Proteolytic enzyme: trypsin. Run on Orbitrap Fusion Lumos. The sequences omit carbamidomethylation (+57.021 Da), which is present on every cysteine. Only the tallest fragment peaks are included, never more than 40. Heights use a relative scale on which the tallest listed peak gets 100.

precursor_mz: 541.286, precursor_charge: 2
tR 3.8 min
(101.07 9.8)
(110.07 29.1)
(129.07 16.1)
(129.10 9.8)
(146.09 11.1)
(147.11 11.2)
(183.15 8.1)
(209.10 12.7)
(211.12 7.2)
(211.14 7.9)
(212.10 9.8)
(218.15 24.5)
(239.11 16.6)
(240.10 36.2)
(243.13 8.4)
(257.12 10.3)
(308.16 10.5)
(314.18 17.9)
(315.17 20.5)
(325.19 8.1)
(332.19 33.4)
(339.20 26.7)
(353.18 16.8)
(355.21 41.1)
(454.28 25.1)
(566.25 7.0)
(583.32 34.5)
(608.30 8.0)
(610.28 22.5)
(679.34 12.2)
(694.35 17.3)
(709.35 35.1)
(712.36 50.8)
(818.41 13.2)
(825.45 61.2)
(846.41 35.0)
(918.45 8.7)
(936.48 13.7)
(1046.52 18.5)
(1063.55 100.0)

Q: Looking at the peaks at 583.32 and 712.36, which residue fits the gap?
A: A residue mass of 129.04, that of glutamate (E), matches the observed gap of 129.04.

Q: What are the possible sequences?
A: QQLEEVHAK
Estimated probability: 99%

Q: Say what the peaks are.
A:
m/z 147.11: y1
m/z 218.15: y2
m/z 355.21: y3
m/z 454.28: y4
m/z 583.32: y5
m/z 712.36: y6
m/z 825.45: y7
m/z 257.12: b2
m/z 129.10: y1-H2O
m/z 694.35: y6-H2O
m/z 936.48: y8-NH3
m/z 239.11: b2-H2O
m/z 240.10: b2-NH3
m/z 353.18: b3-NH3
m/z 610.28: b5-H2O
m/z 709.35: b6-H2O
m/z 846.41: b7-H2O
m/z 101.07: a1
m/z 209.10: HA internal
m/z 243.13: LE internal
m/z 110.07: immonium H

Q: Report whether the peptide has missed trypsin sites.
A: Zero missed sites.